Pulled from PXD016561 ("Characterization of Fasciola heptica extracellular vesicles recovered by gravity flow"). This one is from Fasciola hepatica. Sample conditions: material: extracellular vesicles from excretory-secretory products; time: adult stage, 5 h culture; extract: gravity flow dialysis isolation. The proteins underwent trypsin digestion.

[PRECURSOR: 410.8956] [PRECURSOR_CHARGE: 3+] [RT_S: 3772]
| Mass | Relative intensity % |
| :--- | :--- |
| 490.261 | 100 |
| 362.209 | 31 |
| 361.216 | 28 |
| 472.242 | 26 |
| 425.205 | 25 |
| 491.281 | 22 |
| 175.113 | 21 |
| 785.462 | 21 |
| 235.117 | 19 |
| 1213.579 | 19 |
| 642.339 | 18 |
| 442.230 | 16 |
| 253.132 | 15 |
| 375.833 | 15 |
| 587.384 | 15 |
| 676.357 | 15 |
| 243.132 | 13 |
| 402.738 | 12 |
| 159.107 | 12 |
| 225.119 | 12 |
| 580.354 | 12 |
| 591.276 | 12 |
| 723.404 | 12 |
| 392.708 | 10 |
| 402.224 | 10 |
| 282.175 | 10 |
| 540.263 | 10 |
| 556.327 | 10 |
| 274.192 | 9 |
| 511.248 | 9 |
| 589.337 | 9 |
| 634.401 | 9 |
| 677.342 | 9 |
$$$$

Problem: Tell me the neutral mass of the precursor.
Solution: 1229.665 Da, obtained as 3 × (m/z − 1.00728).

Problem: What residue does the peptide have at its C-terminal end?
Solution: Arginine, i.e. R.

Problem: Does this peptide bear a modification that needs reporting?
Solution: No modification to report.

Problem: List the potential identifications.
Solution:
#1 QIEAISVESVR - secure

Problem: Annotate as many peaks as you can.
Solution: y4+ 490.261 | y3+ 361.216 | y4-H2O+ 472.242 | b4-NH3+ 425.205 | b6+ 642.339 | b4+ 442.230 | y6+ 676.357 | internal IE 243.132 | b2-NH3+ 225.119 | b7-H2O+ 723.404 | y2+ 274.192 | y5+ 589.337

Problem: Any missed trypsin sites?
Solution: Count: 0.